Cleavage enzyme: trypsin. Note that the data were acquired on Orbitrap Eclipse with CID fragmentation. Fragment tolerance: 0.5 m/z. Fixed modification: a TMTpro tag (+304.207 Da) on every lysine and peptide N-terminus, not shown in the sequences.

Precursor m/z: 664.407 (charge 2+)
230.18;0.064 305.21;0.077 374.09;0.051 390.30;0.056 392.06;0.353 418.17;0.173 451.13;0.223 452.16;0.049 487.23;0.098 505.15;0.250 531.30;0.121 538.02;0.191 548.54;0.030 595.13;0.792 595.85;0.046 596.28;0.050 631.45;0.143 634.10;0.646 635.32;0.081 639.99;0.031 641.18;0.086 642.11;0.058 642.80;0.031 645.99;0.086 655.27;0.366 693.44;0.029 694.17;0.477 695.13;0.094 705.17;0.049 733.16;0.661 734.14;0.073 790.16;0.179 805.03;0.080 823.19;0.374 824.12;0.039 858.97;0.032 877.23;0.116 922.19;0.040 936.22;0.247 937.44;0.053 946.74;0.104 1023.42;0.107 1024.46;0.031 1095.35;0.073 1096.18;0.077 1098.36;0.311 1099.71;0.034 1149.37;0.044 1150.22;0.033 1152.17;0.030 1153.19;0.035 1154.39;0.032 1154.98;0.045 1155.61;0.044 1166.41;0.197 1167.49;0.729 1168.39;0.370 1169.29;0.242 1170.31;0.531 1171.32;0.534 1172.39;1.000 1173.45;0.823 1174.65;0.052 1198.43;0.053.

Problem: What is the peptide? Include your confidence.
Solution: SIEVGSK (secure)

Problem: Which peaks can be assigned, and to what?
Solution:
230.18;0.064 [?] 305.21;0.077 [?] 374.09;0.051 [?] 390.30;0.056 [?] 392.06;0.353 [b1] 418.17;0.173 [?] 451.13;0.223 [y1] 452.16;0.049 [y1 13C] 487.23;0.098 [?] 505.15;0.250 [b2] 531.30;0.121 [?] 538.02;0.191 [y2] 548.54;0.030 [?] 595.13;0.792 [y3] 595.85;0.046 [?] 596.28;0.050 [?] 631.45;0.143 [?] 634.10;0.646 [b3] 635.32;0.081 [?] 639.99;0.031 [?] 641.18;0.086 [?] 642.11;0.058 [?] 642.80;0.031 [?] 645.99;0.086 [?] 655.27;0.366 [parent-H2O++] 693.44;0.029 [?] 694.17;0.477 [y4] 695.13;0.094 [y4 13C] 705.17;0.049 [a4] 733.16;0.661 [b4] 734.14;0.073 [b4 13C] 790.16;0.179 [b5] 805.03;0.080 [?] 823.19;0.374 [y5] 824.12;0.039 [y5 13C] 858.97;0.032 [?] 877.23;0.116 [b6] 922.19;0.040 [?] 936.22;0.247 [y6] 937.44;0.053 [?] 946.74;0.104 [?] 1023.42;0.107 [?] 1024.46;0.031 [?] 1095.35;0.073 [?] 1096.18;0.077 [?] 1098.36;0.311 [?] 1099.71;0.034 [?] 1149.37;0.044 [?] 1150.22;0.033 [?] 1152.17;0.030 [?] 1153.19;0.035 [?] 1154.39;0.032 [?] 1154.98;0.045 [?] 1155.61;0.044 [?] 1166.41;0.197 [?] 1167.49;0.729 [?] 1168.39;0.370 [?] 1169.29;0.242 [?] 1170.31;0.531 [?] 1171.32;0.534 [?] 1172.39;1.000 [?] 1173.45;0.823 [?] 1174.65;0.052 [?] 1198.43;0.053 [?].

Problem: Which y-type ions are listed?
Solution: y1, y2, y3, y4, y5 and y6.

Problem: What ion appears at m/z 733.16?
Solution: Ion b4 is the peak at m/z 733.16: the first 4 residues (SIEV), charge 1+.

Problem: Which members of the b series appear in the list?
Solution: b1, b2, b3, b4, b5 and b6.